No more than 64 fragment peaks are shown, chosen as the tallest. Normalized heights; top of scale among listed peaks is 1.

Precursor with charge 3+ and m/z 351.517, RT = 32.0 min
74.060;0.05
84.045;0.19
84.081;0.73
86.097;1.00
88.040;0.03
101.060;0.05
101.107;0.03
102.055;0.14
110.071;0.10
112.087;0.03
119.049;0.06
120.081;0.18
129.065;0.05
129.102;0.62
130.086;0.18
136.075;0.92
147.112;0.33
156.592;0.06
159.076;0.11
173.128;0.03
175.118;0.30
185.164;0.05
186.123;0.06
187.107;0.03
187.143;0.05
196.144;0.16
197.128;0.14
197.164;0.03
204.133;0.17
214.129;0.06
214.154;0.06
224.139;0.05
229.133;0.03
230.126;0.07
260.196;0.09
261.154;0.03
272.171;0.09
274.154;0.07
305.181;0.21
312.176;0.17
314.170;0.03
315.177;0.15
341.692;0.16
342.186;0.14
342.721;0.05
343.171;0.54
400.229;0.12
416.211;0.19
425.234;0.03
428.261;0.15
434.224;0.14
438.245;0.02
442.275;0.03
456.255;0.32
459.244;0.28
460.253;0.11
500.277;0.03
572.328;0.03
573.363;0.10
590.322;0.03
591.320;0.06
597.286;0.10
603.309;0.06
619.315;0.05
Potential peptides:
  RGEIYETGK, probability 99%
Modifications: none | Elemental formula: C45H73N13O16 | Monoisotopic mass: 1051.5298 Da | Bonds covered: 7 of 8 | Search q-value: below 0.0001 | From protein: Acyl-CoA desaturase 1 (OLE1, P21147) | Location: 500-508 | Species: Saccharomyces cerevisiae | Stretches of unproven order: R1-G2
Peak identities: 147.112 = y1; 74.060 = y1 2+; 204.133 = y2; 305.181 = y3; 434.224 = y4; 597.286 = y5; 214.129 = b2; 343.171 = b3; 456.255 = b4; 619.315 = b5; 129.102 = y1-H2O; 130.086 = y1-NH3; 186.123 = y2-H2O; 187.107 = y2-NH3; 416.211 = y4-H2O; 438.245 = b4-H2O; 315.177 = a3; 428.261 = a4; 591.320 = a5; 159.076 = int. TG; 84.045 = imm. E-H2O; 84.081 = imm. K-NH3; 86.097 = imm. L/I; 101.107 = imm. K; 102.055 = imm. E; 112.087 = imm. R-NH3; 136.075 = imm. Y

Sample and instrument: Organism: Saccharomyces cerevisiae. Conditions of this sample: material: whole cell lysate, affinity pulldown eluate; medium: YPD; time: mid-exponential phase. Digestion protease: trypsin. The measurements were made on Q Exactive.